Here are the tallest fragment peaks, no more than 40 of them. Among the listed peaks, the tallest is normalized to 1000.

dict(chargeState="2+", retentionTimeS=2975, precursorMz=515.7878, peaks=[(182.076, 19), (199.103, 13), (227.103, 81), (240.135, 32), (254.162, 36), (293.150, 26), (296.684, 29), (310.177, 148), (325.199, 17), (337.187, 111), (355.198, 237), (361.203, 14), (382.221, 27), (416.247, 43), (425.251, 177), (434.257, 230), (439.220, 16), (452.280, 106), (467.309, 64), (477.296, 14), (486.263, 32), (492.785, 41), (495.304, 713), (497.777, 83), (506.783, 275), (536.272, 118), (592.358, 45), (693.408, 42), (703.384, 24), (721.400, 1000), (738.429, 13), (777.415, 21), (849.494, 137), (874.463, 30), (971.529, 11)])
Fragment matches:
y(2): 310.177
y(3): 439.220
y(4): 536.272
y(7): 777.415
y(8): 874.463
b(2): 254.162
b(3): 325.199
b(4): 382.221
b(5): 495.304
b(6): 592.358
b(6) 2+: 296.684
b(7): 721.400
b(7) 2+: 361.203
b(8): 849.494
b(8) 2+: 425.251
y(2)-NH3: 293.150
b(5)-H2O: 477.296
b(7)-H2O: 703.384
b(8)-H2O 2+: 416.247
a(5): 467.309
a(7): 693.408
prec-H2O 2+: 506.783
int PE: 227.103
int PEK-H2O: 337.187
int PEK: 355.198
Match: RPAGLPEKY (prob. 99%)
Theoretical neutral mass: 1029.5607 Da
Error: +0.3 ppm
Matched intensity: 86%
Observed mass: 1029.561 Da

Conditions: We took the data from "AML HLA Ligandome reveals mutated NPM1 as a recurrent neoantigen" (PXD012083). Organism(s): Homo sapiens. Sample conditions: material: peripheral blood mononuclear cells; clinical group: acute myeloid leukemia; extract: HLA-bound peptides (immunoprecipitation). The spectra come from peptides that were not subjected to protease digestion. Tandem mass spectra were obtained by CID.